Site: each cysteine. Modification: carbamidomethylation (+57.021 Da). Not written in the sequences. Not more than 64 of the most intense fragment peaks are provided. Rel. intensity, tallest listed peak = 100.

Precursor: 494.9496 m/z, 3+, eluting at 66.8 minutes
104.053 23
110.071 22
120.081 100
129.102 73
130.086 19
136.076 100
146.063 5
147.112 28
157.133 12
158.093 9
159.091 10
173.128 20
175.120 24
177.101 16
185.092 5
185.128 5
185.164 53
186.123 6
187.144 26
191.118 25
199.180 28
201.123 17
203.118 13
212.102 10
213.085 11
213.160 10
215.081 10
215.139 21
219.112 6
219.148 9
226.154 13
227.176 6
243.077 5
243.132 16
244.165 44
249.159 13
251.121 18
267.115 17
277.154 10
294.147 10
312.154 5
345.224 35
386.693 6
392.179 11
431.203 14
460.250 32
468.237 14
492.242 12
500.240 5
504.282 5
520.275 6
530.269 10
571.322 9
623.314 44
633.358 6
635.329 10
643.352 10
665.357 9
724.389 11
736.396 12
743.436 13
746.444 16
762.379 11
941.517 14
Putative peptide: VLETVANLLVHM[Oxidation]K
ID confidence: secure
Modified residues: oxidation on M12
Backbone bonds with an ion: 8 of 12
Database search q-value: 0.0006
Observed mass: 1481.827 Da
Ion assignments:
m/z 129.102: y1-H2O
m/z 185.164: a2
m/z 147.112: y1
m/z 104.053: immonium M
m/z 110.071: immonium H
m/z 130.086: y1-NH3
m/z 431.203: y3
m/z 941.517: y8
m/z 643.352: y5
m/z 213.160: b2
m/z 294.147: y2
m/z 530.269: y4
m/z 571.322: y10++

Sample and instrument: Biological source: Nasonia vitripennis. The sample was digested using trypsin. Analysis was carried out on Q Exactive HF.